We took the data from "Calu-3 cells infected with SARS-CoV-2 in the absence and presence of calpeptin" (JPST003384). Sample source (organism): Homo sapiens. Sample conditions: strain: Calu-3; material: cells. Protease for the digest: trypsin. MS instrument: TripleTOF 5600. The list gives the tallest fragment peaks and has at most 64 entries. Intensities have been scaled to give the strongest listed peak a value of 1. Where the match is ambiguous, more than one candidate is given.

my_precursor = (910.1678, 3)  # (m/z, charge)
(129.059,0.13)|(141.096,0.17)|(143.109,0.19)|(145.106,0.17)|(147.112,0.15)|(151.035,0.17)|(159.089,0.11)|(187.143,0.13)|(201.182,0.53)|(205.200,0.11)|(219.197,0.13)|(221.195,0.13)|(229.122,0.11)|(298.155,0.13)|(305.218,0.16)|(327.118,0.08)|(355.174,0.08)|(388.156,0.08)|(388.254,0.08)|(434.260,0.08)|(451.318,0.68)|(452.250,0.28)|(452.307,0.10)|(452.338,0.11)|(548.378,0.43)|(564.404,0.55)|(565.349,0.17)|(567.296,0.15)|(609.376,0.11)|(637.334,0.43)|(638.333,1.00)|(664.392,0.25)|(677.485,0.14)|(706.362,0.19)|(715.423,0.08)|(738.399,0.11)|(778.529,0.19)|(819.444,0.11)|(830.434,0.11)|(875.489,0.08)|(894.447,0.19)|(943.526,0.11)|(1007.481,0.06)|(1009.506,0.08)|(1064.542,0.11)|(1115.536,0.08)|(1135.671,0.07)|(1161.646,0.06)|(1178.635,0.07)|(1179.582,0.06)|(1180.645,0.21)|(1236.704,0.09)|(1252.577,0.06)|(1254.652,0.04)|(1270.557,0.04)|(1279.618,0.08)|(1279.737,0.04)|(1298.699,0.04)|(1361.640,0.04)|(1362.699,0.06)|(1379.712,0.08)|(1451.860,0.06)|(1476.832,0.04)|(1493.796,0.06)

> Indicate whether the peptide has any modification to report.
Yes, this peptide has an iTRAQ 8-plex tag on the N-terminus, oxidation on M1 and an iTRAQ 8-plex tag on K20.

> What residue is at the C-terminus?
Lysine (K).

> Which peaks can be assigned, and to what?
y1 451.318
b1 452.250
y2 564.404
b3 664.392
y3 677.485
b4-CH4SO 715.423
y4 778.529
b5 894.447
b7 1064.542
y8 1135.671
b8 1179.582
y9 1236.704
b10 1379.712

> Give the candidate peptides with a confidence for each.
{"[iTRAQ8plex]-M[Oxidation]LVDDIGDVTITNDGATILK[iTRAQ8plex]": "99%"}

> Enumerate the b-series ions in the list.
b1, b3, b5, b7, b8 and b10.